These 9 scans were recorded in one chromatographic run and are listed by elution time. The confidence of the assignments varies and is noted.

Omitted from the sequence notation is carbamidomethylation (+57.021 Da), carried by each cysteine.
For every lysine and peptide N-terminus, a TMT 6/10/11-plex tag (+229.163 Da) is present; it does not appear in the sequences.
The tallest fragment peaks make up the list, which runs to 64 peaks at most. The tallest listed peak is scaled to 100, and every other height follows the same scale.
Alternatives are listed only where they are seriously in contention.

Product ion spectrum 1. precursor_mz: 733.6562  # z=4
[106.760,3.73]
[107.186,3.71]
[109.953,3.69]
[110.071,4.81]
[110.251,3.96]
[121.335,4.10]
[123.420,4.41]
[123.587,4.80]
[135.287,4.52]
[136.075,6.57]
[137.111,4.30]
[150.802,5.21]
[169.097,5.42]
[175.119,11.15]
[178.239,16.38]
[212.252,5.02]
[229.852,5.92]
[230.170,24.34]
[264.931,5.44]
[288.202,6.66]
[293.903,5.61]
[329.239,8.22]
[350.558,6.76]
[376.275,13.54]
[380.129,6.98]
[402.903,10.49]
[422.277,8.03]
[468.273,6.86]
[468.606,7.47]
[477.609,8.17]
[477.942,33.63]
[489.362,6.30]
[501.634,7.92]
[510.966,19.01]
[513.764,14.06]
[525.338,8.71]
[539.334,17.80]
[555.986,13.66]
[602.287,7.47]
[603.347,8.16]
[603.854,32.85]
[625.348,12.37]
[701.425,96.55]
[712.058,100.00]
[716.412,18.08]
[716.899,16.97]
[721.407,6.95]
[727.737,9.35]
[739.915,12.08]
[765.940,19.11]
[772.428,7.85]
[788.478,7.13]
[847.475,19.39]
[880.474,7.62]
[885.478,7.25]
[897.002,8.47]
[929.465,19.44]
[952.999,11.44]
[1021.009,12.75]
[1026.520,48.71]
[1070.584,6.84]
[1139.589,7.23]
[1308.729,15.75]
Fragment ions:
imm. H	110.071
imm. Y	136.075
y1	175.119
intact tag	230.170
b7(3+)	402.903
b4(2+)	422.277
b9(3+)	477.942
b10(3+)	510.966
y9(2+)	513.764
b6(2+)	539.334
b7(2+)	603.854
b9(2+)	716.412
b10(2+)	765.940
b11(2+)	847.475
b12(2+)	897.002
y8	929.465
y9	1026.520
y10	1139.589
Sequence: AKGQPHEPQVYVLPPAQEELSR
Assignment confidence: 0.90
Other candidates: none
Formula: C126[13C]8H213N33[15N]2O38
Error: -2.1 ppm

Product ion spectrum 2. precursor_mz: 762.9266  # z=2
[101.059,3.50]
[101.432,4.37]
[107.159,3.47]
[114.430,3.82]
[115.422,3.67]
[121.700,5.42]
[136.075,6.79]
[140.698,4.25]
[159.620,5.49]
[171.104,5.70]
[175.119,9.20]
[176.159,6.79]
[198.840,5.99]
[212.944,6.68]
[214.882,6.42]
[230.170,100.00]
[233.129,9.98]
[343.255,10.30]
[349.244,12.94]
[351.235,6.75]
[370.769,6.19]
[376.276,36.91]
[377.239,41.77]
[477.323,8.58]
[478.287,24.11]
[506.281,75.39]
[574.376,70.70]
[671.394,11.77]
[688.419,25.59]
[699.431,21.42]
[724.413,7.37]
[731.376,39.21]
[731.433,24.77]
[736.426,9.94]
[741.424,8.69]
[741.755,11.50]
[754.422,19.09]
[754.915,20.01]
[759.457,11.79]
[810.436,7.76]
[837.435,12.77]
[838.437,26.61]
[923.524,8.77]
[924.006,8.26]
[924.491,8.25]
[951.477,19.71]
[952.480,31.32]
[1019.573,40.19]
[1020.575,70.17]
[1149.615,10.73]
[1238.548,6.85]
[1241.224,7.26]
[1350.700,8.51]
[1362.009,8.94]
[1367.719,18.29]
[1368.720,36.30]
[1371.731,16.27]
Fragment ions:
imm. Y	136.075
intact tag	230.170
a1	349.244
y1	376.276
b1	377.239
y2	477.323
a2	478.287
b2	506.281
y3	574.376
y4-NH3	671.394
y4	688.419
y5	759.457
b5	837.435
b6	951.477
y7	1019.573
Sequence: FEPYANPTK
Assignment confidence: 0.99
Other candidates: none
Formula: C66[13C]8H111N13[15N]2O19
Error: -0.2 ppm
Source protein: RRM domain-containing protein (HNRNPM, A0ABI7ZIK1)
Position in protein: 127-135

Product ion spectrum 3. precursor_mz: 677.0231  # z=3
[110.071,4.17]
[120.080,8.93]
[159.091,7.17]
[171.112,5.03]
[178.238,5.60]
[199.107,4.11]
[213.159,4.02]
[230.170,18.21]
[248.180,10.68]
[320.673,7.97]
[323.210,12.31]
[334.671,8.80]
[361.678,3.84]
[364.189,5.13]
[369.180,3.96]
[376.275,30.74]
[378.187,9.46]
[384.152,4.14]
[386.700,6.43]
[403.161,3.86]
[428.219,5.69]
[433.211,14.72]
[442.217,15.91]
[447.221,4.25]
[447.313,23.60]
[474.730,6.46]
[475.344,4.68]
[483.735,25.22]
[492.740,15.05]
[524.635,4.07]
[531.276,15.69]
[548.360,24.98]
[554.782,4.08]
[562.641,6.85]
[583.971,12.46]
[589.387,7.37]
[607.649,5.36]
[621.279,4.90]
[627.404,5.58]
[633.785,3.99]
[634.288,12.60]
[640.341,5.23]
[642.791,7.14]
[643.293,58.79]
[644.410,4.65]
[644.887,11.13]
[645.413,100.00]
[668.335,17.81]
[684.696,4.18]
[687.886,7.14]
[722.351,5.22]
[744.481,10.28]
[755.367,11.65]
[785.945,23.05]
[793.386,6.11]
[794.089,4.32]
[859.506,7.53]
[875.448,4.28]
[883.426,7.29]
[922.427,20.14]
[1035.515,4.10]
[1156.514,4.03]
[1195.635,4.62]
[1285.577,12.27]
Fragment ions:
imm. H	110.071
imm. W	159.091
int. PT-CO	171.112
int. PT	199.107
intact tag	230.170
y4(2+)	323.210
b3(2+)	334.671
b4-H2O(2+)	369.180
y1	376.275
b4(2+)	378.187
int. TWD	403.161
b5-H2O(2+)	433.211
b5(2+)	442.217
y2	447.313
b6-H2O(2+)	483.735
b6(2+)	492.740
b2	531.276
y3	548.360
y4-H2O	627.404
b8-H2O(2+)	634.288
a3	640.341
b8(2+)	643.293
y4	645.413
b3	668.335
y5	744.481
b4	755.367
y6	859.506
b5	883.426
b8	1285.577
Sequence: WDHSQTWDVPTAK
Assignment confidence: 0.99
Other candidates: none
Formula: C87[13C]8H139N21[15N]2O26
Error: +0.2 ppm
Source protein: Fatty acid synthase (FASN, A0ABI7YDG3)
Position in protein: 989-1001

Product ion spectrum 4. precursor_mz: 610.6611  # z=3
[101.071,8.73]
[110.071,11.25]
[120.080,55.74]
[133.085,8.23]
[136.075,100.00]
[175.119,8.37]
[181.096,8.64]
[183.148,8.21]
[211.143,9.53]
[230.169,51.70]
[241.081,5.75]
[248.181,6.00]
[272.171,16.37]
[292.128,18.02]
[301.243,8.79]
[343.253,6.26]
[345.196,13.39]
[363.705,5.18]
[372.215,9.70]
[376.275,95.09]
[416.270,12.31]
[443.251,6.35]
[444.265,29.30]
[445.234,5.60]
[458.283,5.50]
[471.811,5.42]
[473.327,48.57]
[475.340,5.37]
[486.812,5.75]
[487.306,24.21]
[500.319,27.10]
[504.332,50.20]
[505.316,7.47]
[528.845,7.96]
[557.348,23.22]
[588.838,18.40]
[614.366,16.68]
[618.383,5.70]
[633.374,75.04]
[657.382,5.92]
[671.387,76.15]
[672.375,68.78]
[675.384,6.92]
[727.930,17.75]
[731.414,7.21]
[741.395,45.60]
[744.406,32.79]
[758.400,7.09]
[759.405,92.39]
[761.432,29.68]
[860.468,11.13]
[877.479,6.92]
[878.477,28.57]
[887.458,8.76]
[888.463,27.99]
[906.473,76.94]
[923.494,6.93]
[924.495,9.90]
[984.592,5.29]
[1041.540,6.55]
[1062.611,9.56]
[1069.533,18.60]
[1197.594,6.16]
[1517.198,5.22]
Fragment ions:
imm. Q	101.071
imm. F	120.080
imm. Y	136.075
intact tag	230.169
int. YQ	292.128
b1	345.196
y4-H2O(2+)	372.215
y1	376.275
a2	416.270
b2	444.265
y2-NH3	487.306
y2	504.332
b3	557.348
y3	633.374
b4	672.375
a5	731.414
b5-H2O	741.395
y4-NH3	744.406
b5	759.405
y4	761.432
a6	878.477
b6-H2O	888.463
b6	906.473
y5	924.495
a7	1041.540
b7	1069.533
b8	1197.594
Sequence: DVIDSFYQEQK
Assignment confidence: 0.99
Other candidates: none
Formula: C77[13C]8H130N16[15N]2O26
Error: +0.1 ppm
Source protein: Long-chain-fatty-acid--CoA ligase ACSBG1 (ACSBG1, A0ABI7Z3X1)
Position in protein: 781-791

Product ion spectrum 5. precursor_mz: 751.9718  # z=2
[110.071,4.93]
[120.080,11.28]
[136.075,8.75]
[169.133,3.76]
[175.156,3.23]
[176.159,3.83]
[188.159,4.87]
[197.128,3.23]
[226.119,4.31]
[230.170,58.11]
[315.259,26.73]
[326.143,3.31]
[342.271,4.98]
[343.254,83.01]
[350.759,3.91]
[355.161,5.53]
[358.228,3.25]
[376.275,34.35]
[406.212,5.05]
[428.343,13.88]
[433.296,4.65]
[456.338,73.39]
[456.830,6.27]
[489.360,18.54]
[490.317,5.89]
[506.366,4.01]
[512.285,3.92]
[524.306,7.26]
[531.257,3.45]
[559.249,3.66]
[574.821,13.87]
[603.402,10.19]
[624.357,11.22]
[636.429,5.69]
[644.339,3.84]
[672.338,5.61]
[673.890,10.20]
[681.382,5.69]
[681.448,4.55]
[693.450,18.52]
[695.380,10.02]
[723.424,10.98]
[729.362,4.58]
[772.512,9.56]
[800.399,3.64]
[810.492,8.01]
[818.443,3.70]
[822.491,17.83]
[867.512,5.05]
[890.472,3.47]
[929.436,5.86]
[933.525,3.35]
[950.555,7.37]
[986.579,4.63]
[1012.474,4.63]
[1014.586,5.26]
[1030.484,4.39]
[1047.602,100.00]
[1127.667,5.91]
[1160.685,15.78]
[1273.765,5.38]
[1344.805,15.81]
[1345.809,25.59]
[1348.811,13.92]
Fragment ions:
imm. F	120.080
int. PQ	226.119
intact tag	230.170
a1	315.259
b1	343.254
int. PQE	355.161
y1	376.275
a2	428.343
b2	456.338
y2	489.360
y7(2+)	524.306
int. PQEGF	559.249
y3	636.429
int. PQEGFL	672.338
b4	681.448
y4	693.450
b5	810.492
y5	822.491
b6	867.512
y6-NH3	933.525
y6	950.555
b7	1014.586
y7	1047.602
b8	1127.667
y8	1160.685
Sequence: LLPQEGFLK
Assignment confidence: 0.99
Other candidates: none
Formula: C66[13C]8H121N13[15N]2O17
Error: +1.1 ppm
Source protein: Membrane insertase YidC/Oxa/ALB C-terminal domain-containing protein (OXA1L, A0ABI7XJ16)
Position in protein: 355-363

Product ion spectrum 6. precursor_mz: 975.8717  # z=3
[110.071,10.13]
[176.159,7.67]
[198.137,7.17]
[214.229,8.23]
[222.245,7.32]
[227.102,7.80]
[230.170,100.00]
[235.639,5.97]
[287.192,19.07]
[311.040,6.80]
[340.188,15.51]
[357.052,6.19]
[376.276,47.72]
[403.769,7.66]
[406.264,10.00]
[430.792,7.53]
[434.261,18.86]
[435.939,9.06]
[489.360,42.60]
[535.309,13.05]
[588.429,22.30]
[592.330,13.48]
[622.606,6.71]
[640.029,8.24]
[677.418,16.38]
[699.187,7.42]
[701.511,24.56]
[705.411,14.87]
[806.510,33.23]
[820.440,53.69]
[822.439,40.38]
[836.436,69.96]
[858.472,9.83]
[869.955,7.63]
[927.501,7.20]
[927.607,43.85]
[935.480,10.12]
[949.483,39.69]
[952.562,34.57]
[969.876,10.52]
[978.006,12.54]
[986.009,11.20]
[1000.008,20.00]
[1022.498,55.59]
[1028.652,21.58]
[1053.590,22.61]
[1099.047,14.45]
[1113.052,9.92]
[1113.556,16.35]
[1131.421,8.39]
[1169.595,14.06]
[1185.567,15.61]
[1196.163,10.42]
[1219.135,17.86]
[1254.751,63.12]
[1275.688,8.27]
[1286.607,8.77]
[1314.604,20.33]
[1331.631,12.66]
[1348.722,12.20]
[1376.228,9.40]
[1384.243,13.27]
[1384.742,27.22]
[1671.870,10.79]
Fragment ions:
int. PE	227.102
intact tag	230.170
b1	287.192
int. PEL	340.188
y1	376.276
a2	406.264
b2	434.261
y2	489.360
b3	535.309
y3	588.429
b4	592.330
a5	677.418
y4	701.511
b5	705.411
y10(2+)	806.510
b6	820.440
b11(2+)	836.436
y6	927.607
b13(2+)	949.483
y12(2+)	952.562
prec-H2O(3+)	969.876
b14(2+)	1000.008
b8	1022.498
y7	1028.652
y14(2+)	1053.590
b16(2+)	1113.052
b16(2+) iso1	1113.556
b17(2+)	1169.595
b9	1185.567
y17(2+)	1196.163
b18(2+)	1219.135
y9	1254.751
a10	1286.607
b10	1314.604
b11	1671.870
Sequence: GFTGIDSDYEKPETPELVLK
Assignment confidence: 0.99
Other candidates: none
Formula: C125[13C]12H216N25[15N]3O41
Error: -2.0 ppm
Source protein: 3'-phosphoadenosine 5'-phosphosulfate synthase 2 (PAPSS2, A0ABI7WD07)
Position in protein: 185-204

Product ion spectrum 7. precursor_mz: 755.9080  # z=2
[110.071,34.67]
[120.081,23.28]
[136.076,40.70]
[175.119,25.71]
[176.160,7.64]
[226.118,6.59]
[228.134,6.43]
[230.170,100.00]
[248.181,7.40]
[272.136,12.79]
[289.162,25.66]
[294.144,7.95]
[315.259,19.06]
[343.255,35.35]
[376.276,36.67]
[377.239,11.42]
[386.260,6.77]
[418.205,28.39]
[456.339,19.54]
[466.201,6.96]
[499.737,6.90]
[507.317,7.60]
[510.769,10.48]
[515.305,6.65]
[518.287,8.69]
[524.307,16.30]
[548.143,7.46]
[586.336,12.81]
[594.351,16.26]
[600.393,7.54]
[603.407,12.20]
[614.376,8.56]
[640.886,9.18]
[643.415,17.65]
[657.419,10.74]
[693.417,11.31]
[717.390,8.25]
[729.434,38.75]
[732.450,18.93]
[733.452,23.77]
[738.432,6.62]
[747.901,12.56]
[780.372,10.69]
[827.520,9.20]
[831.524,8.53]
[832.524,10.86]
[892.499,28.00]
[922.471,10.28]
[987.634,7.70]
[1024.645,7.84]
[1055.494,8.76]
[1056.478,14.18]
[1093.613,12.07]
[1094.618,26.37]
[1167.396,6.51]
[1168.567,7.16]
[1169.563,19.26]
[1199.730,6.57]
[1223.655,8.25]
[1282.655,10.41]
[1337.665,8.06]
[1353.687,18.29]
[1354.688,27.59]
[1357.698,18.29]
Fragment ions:
imm. F	120.081
y1	175.119
intact tag	230.170
y2-NH3	272.136
y2	289.162
a1	315.259
b1	343.255
y3	418.205
b2	456.339
b3	603.407
b4	732.450
b5	831.524
b7	1093.613
y9	1168.567
Sequence: LLFEVFDENR
Assignment confidence: 0.99
Other candidates: none
Formula: C67[13C]4H108N15[15N]O20
Error: -1.0 ppm

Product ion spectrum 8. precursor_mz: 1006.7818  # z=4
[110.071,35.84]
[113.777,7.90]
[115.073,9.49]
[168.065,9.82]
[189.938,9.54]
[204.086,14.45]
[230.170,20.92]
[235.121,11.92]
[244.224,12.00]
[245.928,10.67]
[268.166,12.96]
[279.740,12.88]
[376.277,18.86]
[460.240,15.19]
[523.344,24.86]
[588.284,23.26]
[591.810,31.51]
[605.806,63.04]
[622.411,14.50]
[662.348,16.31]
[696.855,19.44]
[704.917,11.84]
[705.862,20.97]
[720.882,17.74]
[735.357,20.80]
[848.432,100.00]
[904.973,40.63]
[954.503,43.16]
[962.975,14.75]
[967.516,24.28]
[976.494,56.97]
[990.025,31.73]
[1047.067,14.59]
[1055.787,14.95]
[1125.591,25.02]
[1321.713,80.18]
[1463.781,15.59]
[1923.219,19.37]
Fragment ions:
imm. H	110.071
intact tag	230.170
y1	376.277
y2	523.344
b3	588.284
b9(2+)	605.806
y3	622.411
b10(2+)	662.348
b11-H2O(2+)	696.855
b11(2+)	705.862
y11-H2O(2+)	720.882
b4	735.357
b5	848.432
b15(2+)	904.973
b16(2+)	954.503
y6	967.516
b7	976.494
b17(2+)	990.025
y8	1125.591
y10	1321.713
Sequence: DQDFLAGPHISVADLVAITELMHPVSAGCQVFK
Assignment confidence: 0.99
Other candidates: none
Formula: C175[13C]8H289N43[15N]2O52S2
Error: -0.6 ppm

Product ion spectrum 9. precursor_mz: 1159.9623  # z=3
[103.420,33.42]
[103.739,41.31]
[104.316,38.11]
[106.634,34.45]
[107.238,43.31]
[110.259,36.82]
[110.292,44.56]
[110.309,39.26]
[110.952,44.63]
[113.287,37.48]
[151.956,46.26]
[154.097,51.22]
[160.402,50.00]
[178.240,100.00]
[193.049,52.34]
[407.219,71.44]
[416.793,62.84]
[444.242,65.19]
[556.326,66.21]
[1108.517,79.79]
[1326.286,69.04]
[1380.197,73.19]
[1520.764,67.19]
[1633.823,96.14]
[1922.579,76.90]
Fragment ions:
y10	1108.517
y14	1520.764
y15	1633.823
Sequence: DLGGSGPLAIGLSVALGHLLAIDYTGCGINPAR
Assignment confidence: 0.60
Other candidates: none

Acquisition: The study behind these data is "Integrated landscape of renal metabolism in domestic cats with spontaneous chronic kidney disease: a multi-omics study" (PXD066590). The sample derives from Felis catus. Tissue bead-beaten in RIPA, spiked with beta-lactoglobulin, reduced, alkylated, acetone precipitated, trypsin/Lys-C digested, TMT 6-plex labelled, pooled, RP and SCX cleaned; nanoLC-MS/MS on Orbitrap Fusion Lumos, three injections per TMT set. Recorded for this sample: material: kidney medulla. Digest: trypsin. Mass spectrometer used: Orbitrap Fusion Lumos.